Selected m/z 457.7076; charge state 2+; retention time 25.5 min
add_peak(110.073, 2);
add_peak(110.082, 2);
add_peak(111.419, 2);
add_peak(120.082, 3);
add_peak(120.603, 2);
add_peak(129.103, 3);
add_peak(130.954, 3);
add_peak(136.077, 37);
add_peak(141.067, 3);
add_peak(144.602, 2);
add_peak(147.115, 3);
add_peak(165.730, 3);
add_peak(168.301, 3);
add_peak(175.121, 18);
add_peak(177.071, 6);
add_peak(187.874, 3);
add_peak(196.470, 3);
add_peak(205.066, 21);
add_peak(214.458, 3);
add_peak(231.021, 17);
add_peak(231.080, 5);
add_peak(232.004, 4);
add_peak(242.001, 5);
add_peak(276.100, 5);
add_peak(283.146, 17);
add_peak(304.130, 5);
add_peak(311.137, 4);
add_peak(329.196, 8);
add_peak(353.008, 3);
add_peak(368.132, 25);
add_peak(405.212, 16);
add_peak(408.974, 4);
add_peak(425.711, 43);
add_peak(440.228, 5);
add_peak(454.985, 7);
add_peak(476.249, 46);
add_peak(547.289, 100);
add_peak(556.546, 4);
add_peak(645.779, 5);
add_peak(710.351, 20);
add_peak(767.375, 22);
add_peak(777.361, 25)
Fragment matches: y1 +R 175.121, y3 +TE 405.212, y4 +A 476.249, y5 +A 547.289, y6 +Y 710.351, y7 +G 767.375, b2 +M[+15.9949]G 205.066, b3 +Y 368.132, b2-CH4SO 141.067, b3-CH4SO 304.130, a2 177.071, precursor-CH4SO 2+ 425.711, imm. Y 136.077
Match: M[+15.9949]GYAATER (very high, 99%)
Elemental formula: C37H59N11O14S | Intensity explained: 70% | Protein: Butyrophilin subfamily 3 member A2 (BTN3A2, P78410) | Position in protein: 293-300 | Measured neutral mass: 913.401 Da | Order taken from the database: T6-E7

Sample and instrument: The sample material stems from Homo sapiens. Tandem mass spectra were obtained by HCD.